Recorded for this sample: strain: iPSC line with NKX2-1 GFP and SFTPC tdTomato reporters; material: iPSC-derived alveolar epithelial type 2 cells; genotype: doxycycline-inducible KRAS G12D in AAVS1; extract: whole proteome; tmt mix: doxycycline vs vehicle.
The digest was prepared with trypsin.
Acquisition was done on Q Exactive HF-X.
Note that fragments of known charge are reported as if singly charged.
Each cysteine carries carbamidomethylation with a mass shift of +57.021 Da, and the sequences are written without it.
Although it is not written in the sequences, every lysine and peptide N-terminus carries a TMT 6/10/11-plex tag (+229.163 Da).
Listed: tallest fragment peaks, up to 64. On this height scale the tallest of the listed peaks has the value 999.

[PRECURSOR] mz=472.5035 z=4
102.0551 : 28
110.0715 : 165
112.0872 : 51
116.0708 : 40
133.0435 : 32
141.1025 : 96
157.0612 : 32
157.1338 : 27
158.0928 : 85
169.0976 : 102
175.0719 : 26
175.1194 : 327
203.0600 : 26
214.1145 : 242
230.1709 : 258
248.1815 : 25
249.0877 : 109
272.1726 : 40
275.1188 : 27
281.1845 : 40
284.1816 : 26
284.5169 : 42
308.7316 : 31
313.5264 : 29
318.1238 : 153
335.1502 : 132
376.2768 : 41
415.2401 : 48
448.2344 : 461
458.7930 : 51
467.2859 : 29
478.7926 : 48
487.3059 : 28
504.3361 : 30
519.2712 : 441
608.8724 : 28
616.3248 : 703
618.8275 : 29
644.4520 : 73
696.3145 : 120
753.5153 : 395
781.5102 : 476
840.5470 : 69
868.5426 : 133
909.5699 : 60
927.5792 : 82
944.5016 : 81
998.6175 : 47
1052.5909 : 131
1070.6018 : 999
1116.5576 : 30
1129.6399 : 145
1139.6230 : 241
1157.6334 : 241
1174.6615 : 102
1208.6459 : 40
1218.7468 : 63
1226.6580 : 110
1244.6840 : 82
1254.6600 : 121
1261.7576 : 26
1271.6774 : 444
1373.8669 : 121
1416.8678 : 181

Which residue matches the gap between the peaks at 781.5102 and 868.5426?
Subtraction gives 87.0324, which matches the residue mass of serine (S) (87.0320).

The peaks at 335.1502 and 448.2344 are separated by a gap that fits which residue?
Difference 113.0842, in line with leucine or isoleucine (L/I) (residue mass 113.0841).

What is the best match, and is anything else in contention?
KGHSSDSNPAICR
Chance of being right: 99%

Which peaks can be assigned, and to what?
y1 at 175.1194, y2 at 335.1502, y3 at 448.2344, y4 at 519.2712, y5 at 616.3248, b2 at 644.4520, b3 at 781.5102, b4 at 868.5426, b6 at 1070.6018, b7 at 1157.6334, b8 at 1271.6774, y1-NH3 at 158.0928, y2-NH3 at 318.1238, b6-H2O at 1052.5909, b7-H2O at 1139.6230, b8-NH3 at 1254.6600, a3 at 753.5153, a4 at 840.5470, a7 at 1129.6399, internal PA-CO at 141.1025, internal SS-H2O at 157.0612, internal PA at 169.0976, internal SS at 175.0719, Imm-H at 110.0715, Imm-R-NH3 at 112.0872, Imm-C(cam) at 133.0435, tag ion at 230.1709

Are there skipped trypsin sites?
Yes, 1: after K1.

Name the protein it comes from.
RRP12-like protein (RRP12, Q5JTH9), residues 20 to 32.

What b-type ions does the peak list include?
b2, b3, b4, b6, b7 and b8.